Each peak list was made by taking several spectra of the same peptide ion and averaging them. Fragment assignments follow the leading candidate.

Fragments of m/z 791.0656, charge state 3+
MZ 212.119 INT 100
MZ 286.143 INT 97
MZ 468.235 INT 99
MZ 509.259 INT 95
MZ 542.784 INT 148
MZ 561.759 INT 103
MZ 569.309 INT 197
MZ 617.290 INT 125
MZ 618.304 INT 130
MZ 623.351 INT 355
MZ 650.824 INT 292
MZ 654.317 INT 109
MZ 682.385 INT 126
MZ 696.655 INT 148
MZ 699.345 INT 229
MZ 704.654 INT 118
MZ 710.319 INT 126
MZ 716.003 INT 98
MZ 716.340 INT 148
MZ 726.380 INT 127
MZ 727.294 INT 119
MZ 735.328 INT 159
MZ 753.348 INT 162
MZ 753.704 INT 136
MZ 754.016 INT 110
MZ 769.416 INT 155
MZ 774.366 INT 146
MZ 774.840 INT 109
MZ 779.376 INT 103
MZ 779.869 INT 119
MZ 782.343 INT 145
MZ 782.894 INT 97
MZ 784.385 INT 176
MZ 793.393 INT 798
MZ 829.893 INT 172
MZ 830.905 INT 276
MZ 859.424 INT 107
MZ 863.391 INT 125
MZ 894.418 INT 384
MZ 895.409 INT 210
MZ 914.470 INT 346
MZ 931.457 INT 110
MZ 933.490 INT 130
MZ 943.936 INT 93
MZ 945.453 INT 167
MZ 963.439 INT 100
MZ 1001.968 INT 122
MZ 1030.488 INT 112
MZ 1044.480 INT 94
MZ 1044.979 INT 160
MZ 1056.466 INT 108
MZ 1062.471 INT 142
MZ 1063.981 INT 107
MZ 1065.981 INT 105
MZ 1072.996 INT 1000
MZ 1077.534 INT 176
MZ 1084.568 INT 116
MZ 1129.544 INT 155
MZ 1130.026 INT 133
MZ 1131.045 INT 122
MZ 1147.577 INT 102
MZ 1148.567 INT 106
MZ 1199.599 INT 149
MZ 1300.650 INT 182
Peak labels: 569.309 -> y5+, 682.385 -> y6+ +L, 769.416 -> y7+ +S, 1147.577 -> y10+ +TNY, 699.345 -> y12++ +HL, 779.376 -> y13++ +C(cam), 829.893 -> y14++ +T, 894.418 -> y15++ +E, 943.936 -> y16++ +V, 1044.480 -> y18++ +SN, 696.655 -> y18+++, 1072.996 -> y19++ +G, 1129.544 -> y20++ +L, 945.453 -> b17++, 914.470 -> y8-H2O+, 1063.981 -> y19-H2O++, 468.235 -> b5-NH3+, 654.317 -> b12-H2O++, 779.869 -> y13++ isotope, 1044.979 -> y18++ isotope, 1148.567 -> y10+ isotope
Proposed peptide: LLGSNVETC(cam)HLTNYSLSHVAR
Probability correct: 0.99
Intensity explained: 38% | Backbone bonds with an ion: 13 of 20

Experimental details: Sample origin: Zea mays. The data were collected using CID fragmentation.